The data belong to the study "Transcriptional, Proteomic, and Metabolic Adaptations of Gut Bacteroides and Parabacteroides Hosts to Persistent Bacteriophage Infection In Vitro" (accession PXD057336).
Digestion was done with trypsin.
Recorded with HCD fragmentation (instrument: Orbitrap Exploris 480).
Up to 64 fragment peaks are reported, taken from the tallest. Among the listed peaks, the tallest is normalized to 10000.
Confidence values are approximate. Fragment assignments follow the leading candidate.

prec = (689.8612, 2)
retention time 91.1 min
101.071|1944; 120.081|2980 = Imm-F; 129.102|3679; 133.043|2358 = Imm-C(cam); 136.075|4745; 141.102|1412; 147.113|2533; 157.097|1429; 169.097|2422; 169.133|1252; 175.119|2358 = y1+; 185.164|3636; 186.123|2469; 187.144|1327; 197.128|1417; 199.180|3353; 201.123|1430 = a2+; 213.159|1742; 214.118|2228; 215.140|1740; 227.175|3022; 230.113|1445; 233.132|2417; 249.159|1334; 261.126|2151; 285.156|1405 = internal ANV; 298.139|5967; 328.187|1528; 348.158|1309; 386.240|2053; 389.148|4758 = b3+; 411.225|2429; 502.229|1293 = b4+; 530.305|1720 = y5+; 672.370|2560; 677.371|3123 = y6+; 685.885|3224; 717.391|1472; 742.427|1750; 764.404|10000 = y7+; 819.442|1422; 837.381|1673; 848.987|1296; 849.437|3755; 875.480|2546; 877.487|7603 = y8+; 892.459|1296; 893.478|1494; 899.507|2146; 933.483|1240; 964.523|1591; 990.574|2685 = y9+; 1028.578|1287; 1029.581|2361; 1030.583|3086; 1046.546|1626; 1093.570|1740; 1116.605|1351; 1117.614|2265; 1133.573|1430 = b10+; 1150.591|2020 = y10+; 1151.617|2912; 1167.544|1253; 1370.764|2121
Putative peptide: LDC(+57.02)LLSFANVAR
Chance of being right: 0.99
Modifications: carbamidomethylation on C3; Calculated mass: 1377.7075 Da; Matched intensity: 29%; Bonds covered: 8 of 11; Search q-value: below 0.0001; Neutral mass: 1377.708 Da